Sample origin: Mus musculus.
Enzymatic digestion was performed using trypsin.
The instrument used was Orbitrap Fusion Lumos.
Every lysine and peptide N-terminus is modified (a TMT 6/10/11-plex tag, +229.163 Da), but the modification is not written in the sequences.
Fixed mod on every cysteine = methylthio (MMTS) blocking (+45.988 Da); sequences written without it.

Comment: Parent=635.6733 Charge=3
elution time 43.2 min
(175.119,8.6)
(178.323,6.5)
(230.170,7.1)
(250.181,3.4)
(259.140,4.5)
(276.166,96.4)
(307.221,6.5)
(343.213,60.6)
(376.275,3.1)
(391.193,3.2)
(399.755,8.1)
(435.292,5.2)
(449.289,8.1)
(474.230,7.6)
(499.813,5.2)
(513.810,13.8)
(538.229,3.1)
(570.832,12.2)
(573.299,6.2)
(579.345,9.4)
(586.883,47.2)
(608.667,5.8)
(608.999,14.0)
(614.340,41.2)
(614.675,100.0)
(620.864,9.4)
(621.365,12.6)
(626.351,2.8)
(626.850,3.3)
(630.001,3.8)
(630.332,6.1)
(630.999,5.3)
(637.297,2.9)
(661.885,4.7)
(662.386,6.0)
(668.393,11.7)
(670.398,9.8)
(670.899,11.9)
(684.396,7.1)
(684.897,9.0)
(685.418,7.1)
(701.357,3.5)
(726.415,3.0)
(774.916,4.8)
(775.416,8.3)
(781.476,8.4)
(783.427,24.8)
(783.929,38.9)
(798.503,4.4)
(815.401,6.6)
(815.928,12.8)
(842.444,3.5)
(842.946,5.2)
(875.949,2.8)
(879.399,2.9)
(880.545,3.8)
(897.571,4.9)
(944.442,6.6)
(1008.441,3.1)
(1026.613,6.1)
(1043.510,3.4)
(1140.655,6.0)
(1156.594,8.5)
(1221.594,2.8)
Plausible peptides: {"IRADIVENQVM[Oxidation]DTR": 0.99}
PTMs: oxidation on M11
Error: -0.4 ppm
From protein: Glutathione S-transferase Mu 1 (Gstm1, P10649)
Protein's organism: Mus musculus
Measured neutral mass: 1903.998 Da
Annotated peaks: 175.119 -> y1, 230.170 -> intact tag, 250.181 -> b2++, 259.140 -> y2-NH3, 276.166 -> y2, 343.213 -> b4++, 391.193 -> y3, 399.755 -> b5++, 449.289 -> b6++, 474.230 -> y4-CH4SO, 513.810 -> b7++, 538.229 -> y4, 570.832 -> b8++, 573.299 -> y5-CH4SO, 614.340 -> precursor-CH4SO+++, 626.351 -> b9-NH3++, 626.850 -> b9-NH3++ iso1, 630.001 -> precursor-NH3+++, 630.332 -> precursor-NH3+++ iso1, 637.297 -> y5, 668.393 -> b4-NH3, 684.396 -> b10++, 684.897 -> b10++ iso1, 685.418 -> b4, 701.357 -> y6-CH4SO, 781.476 -> b5-NH3, 798.503 -> b5, 815.401 -> y7-CH4SO, 879.399 -> y7, 880.545 -> b6-NH3, 897.571 -> b6, 944.442 -> y8-CH4SO, 1008.441 -> y8, 1026.613 -> b7, 1043.510 -> y9-CH4SO, 1140.655 -> b8, 1156.594 -> y10-CH4SO